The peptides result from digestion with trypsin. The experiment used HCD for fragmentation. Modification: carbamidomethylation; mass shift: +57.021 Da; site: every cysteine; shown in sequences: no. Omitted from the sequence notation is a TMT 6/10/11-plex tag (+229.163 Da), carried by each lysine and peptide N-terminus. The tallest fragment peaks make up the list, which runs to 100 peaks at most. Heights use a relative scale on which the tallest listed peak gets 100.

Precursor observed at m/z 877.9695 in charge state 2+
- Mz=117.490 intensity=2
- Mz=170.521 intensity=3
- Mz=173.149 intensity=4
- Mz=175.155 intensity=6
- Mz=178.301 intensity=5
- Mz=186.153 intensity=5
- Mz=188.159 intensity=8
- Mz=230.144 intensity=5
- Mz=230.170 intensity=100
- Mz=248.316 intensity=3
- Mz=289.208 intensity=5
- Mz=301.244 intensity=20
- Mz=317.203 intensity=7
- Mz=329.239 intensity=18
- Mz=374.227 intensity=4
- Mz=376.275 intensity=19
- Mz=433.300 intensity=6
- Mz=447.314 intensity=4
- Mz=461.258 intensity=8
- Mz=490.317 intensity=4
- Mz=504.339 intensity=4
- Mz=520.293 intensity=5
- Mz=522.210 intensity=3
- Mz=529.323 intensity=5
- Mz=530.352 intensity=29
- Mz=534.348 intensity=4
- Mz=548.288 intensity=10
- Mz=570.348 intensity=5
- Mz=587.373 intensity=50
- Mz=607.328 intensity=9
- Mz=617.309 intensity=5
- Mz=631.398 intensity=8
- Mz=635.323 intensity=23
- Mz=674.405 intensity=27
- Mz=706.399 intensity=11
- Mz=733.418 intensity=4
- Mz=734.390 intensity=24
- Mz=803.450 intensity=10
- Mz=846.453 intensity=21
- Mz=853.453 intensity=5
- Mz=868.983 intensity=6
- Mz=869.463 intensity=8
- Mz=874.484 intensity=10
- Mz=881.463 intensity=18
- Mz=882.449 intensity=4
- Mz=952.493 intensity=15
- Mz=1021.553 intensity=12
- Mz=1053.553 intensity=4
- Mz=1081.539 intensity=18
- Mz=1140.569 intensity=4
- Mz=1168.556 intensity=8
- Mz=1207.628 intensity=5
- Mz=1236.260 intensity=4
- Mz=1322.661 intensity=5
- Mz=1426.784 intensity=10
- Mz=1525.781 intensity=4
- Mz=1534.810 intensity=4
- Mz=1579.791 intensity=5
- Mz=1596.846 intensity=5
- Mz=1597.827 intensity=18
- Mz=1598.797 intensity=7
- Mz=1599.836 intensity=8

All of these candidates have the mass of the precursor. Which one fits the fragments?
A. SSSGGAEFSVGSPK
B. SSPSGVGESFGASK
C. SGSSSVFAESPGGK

Option C: SGSSSVFAESPGGK.

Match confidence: confident, 99%
Peak assignments:
230.170 → tag ion
587.373 → y4
674.405 → y5
734.390 → b6
635.323 → b5
376.275 → y1
881.463 → b7
1081.539 → b9
952.493 → b8
1021.553 → y8
706.399 → a6
874.484 → y7
548.288 → b4
803.450 → y6
607.328 → a5
1168.556 → b10
461.258 → b3
869.463 → parent-NH3²⁺
317.203 → b1
433.300 → y2
617.309 → b5-H2O
289.208 → a1
1322.661 → b12
520.293 → a4
570.348 → y4-NH3
374.227 → b2
490.317 → y3
1140.569 → a10